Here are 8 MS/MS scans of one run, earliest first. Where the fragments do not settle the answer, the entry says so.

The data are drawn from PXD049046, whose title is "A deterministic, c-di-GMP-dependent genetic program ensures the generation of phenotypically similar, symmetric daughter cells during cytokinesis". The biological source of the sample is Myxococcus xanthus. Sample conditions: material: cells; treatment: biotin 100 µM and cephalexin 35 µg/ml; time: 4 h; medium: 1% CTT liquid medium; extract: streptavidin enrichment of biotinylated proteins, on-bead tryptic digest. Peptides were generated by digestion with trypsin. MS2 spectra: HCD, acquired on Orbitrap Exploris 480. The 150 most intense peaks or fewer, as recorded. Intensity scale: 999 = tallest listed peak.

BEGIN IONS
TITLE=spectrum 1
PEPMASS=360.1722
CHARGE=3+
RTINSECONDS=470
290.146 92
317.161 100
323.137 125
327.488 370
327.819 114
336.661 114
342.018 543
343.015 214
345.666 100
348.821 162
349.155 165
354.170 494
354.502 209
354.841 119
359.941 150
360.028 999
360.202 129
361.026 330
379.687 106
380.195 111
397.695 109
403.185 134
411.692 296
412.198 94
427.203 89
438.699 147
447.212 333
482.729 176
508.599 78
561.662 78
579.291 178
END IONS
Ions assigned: {"579.29": "y4", "290.15": "y4^2", "411.69": "y6^2", "447.21": "y7^2", "482.73": "y8^2", "345.67": "y5-H2O^2", "438.70": "y7-NH3^2", "354.17": "precursor-H2O^3", "354.50": "precursor-H2O^3+i", "412.20": "y6^2+i"}
Candidate: NAANEEM[Oxidation]KR
Assignment confidence: 40%

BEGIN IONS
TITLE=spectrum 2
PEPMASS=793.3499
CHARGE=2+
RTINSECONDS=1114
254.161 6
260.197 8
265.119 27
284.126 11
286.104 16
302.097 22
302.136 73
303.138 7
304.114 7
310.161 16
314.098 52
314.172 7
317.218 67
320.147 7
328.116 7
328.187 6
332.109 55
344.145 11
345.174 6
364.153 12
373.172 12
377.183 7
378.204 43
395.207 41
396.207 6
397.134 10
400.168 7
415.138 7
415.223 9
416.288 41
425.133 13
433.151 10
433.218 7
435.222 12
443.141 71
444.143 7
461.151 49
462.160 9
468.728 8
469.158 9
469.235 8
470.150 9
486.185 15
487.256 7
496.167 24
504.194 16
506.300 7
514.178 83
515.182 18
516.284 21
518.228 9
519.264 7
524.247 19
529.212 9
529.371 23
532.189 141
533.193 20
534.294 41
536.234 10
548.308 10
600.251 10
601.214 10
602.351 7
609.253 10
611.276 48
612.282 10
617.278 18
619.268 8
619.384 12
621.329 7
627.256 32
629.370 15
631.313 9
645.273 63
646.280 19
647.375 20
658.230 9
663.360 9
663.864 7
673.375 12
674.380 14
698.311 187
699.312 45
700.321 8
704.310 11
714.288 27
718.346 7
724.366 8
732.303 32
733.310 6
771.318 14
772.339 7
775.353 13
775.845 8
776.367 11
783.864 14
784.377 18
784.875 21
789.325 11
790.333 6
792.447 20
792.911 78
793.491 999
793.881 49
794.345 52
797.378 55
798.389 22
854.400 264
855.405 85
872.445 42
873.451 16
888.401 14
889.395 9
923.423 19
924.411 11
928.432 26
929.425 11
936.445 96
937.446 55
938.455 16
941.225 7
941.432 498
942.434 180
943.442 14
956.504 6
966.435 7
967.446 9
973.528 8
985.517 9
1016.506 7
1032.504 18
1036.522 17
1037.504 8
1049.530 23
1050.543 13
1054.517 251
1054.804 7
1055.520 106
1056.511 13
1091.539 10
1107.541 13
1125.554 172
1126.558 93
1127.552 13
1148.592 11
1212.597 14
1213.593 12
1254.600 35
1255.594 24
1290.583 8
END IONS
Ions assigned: nothing assigned
Candidate: unknown

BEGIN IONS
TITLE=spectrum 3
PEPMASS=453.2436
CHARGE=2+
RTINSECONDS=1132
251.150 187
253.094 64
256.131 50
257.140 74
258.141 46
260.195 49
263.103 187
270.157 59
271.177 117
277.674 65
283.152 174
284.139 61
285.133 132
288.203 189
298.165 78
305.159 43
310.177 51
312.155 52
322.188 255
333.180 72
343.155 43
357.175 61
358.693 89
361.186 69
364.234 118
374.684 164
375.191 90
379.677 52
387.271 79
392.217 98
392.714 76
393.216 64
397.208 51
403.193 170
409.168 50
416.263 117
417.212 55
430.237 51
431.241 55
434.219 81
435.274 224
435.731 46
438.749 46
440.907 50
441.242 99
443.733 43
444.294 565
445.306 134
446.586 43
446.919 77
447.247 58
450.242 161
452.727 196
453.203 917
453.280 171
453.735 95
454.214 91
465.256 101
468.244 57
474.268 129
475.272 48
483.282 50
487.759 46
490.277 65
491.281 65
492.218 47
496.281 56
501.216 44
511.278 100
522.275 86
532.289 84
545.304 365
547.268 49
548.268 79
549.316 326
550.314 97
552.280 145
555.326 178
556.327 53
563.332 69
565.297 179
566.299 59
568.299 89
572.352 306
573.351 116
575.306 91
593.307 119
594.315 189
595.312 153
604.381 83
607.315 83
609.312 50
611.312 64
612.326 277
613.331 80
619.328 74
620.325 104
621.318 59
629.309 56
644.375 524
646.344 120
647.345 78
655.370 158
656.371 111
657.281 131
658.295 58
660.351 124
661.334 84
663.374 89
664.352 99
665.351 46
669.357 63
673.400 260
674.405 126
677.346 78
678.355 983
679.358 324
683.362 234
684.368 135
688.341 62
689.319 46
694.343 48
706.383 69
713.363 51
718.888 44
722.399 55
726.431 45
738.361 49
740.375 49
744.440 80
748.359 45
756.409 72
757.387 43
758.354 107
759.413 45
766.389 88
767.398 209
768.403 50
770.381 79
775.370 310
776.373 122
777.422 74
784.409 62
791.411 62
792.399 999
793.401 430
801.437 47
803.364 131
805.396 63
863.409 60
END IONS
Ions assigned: {"322.19": "y2", "435.27": "y3", "549.32": "y4", "678.36": "y5", "792.40": "y6", "357.18": "b3", "305.16": "y2-NH3", "532.29": "y4-NH3", "660.35": "y5-H2O", "661.33": "y5-NH3", "775.37": "y6-NH3", "713.36": "b6-H2O", "550.31": "y4+i", "679.36": "y5+i", "776.37": "y6-NH3+i", "793.40": "y6+i"}
Candidate: LNENLFR
Assignment confidence: 85%
Chemical formula: C40H64N12O12 | Error: -4.4 ppm | Backbone bonds with an ion: 5 of 6 | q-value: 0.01
Likely interfering peptide: ARPWTATQGVLR/3 at m/z 452.59, with y2 288.20, y3 387.27, y4 444.29, b4 511.28, y5 572.35, b5 612.33, y6 673.40, b6 683.36, y7 744.44, b7 784.41

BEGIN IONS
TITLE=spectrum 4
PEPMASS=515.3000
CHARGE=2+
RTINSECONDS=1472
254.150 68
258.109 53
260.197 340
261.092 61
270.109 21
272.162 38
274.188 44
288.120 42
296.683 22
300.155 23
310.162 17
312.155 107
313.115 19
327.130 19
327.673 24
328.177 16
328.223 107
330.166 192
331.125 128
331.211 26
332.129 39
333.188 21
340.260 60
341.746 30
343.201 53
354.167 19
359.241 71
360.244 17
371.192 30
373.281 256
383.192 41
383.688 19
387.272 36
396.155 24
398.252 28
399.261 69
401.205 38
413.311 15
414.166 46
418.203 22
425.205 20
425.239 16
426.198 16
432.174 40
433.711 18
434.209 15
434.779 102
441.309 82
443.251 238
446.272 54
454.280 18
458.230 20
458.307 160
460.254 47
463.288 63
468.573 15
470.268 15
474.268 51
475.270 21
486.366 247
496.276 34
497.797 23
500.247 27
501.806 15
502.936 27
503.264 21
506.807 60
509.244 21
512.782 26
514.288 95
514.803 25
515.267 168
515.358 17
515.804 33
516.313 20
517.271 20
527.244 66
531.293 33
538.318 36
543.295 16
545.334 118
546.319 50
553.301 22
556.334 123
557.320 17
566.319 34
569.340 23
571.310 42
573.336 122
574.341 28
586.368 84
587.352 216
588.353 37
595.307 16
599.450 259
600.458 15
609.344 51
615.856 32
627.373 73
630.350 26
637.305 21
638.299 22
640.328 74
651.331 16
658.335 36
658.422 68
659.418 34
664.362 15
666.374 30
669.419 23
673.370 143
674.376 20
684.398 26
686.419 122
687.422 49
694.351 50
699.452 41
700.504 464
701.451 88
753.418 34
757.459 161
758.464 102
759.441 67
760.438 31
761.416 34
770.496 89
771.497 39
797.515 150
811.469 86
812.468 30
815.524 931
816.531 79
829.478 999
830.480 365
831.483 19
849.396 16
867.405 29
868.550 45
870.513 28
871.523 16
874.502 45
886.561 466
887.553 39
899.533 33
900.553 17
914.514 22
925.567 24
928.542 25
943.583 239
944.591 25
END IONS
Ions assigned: {"274.19": "y2", "387.27": "y3", "458.31": "y4", "587.35": "y5", "829.48": "y7", "928.54": "y8", "330.17": "b3", "443.25": "b4", "569.34": "y5-H2O", "811.47": "y7-H2O", "312.16": "b3-H2O", "425.24": "b4-H2O", "588.35": "y5+i", "812.47": "y7-H2O+i", "830.48": "y7+i", "831.48": "y7+2i"}
Candidate: TVELEALVR
Assignment confidence: 95%
Chemical formula: C45H80N12O15 | Error: -1.1 ppm | Backbone bonds with an ion: 7 of 8 | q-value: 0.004
Likely interfering peptide: SGADTLLIIK/2 at m/z 515.81, with y2 260.20, b4 331.13, y3 373.28, b5 432.17, y4 486.37, y5 599.45, y7 815.52, y8 886.56, y9 943.58

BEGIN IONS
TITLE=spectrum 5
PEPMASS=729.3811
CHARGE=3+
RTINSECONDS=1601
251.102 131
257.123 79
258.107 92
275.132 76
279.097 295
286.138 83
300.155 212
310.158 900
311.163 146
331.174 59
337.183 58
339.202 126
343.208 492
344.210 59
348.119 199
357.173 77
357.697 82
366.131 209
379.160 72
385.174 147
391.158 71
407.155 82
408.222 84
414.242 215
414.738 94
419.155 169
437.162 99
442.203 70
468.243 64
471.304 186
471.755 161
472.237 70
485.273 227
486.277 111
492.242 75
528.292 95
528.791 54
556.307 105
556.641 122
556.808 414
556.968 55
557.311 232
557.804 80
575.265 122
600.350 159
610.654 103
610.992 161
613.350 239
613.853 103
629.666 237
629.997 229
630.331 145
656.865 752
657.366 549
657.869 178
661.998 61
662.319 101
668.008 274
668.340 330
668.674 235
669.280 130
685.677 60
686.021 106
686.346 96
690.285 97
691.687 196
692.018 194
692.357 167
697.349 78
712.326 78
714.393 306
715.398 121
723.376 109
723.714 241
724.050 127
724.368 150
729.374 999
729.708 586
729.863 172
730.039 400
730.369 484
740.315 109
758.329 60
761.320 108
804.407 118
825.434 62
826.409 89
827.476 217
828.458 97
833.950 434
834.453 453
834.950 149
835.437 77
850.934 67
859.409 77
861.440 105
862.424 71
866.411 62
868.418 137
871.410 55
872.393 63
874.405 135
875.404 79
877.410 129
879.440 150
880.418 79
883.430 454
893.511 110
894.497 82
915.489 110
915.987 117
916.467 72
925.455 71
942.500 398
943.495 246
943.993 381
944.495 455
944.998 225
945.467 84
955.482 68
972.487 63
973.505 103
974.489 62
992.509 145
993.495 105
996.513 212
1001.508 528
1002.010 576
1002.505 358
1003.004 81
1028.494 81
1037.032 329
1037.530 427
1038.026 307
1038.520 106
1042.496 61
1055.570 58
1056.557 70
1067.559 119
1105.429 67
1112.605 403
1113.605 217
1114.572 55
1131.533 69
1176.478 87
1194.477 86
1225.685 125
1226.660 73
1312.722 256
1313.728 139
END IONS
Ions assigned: nothing assigned
Candidate: unknown

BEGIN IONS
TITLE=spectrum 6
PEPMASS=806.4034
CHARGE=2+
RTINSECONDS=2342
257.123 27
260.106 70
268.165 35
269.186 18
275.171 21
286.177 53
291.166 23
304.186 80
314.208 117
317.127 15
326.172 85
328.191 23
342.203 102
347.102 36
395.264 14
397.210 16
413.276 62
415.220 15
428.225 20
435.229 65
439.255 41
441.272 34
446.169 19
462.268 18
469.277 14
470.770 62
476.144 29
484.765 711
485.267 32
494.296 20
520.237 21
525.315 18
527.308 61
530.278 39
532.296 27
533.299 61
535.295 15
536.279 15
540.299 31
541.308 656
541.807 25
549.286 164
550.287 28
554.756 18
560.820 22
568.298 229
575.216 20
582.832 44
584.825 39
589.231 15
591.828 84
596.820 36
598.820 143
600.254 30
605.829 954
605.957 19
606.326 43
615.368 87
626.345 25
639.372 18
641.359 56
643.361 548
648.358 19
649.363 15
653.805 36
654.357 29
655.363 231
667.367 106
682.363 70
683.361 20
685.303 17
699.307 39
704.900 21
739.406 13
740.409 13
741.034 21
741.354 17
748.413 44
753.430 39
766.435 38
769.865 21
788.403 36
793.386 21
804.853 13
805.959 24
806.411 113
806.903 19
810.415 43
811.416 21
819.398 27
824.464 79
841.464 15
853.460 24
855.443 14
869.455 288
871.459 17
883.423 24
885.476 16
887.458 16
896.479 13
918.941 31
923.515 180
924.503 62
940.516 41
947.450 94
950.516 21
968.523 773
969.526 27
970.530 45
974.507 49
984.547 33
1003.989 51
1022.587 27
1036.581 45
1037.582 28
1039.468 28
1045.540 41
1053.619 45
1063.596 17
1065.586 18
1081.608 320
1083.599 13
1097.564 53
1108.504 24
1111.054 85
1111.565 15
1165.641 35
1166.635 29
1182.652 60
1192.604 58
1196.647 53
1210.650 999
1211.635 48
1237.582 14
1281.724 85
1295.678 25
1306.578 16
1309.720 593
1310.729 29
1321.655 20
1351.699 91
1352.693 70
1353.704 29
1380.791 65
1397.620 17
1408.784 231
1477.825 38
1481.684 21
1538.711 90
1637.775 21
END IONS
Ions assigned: nothing assigned
Candidate: unknown
A peptide near this m/z would explain some peaks: LREMIPEVLEVVSV/2 at m/z 806.95, with y3 304.19, b4 530.28, y5 532.30, b5 643.36, b6 740.41, b7 869.46, b8 968.52, b9 1081.61, b10 1210.65, b11 1309.72, b12 1408.78

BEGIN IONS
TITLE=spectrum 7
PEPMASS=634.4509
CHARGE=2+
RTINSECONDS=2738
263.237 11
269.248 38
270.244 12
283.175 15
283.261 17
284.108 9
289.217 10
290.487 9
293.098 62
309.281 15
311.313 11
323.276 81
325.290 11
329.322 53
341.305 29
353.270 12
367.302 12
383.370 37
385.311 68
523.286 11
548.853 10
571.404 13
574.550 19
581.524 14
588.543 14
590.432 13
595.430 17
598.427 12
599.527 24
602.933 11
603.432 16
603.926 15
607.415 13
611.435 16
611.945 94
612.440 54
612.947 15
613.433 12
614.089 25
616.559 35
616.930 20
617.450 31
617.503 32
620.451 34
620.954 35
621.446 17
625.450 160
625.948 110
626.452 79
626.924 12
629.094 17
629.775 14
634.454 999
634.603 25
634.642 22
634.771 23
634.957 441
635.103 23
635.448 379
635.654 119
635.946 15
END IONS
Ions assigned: nothing assigned
Candidate: no peptide assigned

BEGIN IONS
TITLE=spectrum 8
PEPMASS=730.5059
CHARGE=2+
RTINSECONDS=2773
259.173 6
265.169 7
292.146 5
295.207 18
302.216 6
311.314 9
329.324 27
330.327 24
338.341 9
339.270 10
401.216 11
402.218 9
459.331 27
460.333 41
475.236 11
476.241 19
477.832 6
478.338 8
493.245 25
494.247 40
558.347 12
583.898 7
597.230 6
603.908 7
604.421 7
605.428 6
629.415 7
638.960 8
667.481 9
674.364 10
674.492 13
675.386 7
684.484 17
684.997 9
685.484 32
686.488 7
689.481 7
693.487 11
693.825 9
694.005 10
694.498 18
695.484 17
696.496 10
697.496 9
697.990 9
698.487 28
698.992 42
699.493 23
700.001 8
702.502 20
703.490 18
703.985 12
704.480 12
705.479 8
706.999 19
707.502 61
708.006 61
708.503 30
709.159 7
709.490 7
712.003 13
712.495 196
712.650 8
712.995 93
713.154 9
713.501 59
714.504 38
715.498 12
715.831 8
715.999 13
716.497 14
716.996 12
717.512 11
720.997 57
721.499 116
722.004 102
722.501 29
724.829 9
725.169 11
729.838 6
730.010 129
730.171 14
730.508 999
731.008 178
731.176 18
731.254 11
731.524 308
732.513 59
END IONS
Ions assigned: nothing assigned
Candidate: unassigned